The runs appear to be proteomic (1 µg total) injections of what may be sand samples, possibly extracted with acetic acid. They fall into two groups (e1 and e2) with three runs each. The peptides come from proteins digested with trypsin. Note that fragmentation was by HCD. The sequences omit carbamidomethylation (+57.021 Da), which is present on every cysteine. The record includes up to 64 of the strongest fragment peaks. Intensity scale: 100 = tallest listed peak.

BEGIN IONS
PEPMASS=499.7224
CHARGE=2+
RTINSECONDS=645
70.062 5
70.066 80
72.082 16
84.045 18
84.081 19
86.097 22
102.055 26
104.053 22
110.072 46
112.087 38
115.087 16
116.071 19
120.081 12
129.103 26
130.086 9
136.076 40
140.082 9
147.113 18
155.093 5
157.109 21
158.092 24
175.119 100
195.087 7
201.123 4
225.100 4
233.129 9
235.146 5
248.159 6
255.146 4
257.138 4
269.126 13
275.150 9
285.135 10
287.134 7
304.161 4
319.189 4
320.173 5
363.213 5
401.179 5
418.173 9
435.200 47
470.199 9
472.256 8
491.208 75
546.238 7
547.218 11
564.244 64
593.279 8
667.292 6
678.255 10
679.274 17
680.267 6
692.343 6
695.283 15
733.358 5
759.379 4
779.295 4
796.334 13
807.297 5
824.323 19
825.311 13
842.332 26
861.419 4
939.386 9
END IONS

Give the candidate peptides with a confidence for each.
{"RYDEMER": 0.99}

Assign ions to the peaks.
y1 (175.12), y2 (304.16), y5 (679.27), y6 (842.33), b2 (320.17), b3 (435.20), b4 (564.24), b5 (695.28), b6 (824.32), y1-H2O (157.11), y1-NH3 (158.09), y2-NH3 (287.13), y6-NH3 (825.31), b3-NH3 (418.17), b4-H2O (546.24), b4-NH3 (547.22), b5-NH3 (678.26), b6-NH3 (807.30), a5 (667.29), a6 (796.33), precursor-NH3++ (491.21), immonium E-H2O (84.05), immonium E (102.06), immonium M (104.05), immonium R-NH3 (112.09), immonium Y (136.08)

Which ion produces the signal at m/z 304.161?
Assignment for m/z 304.161: y2, i.e. the last 2 residues (ER), charge 1+.

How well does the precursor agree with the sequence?
The calculated m/z equals 499.7216; accordingly, the error equals +1.5 ppm.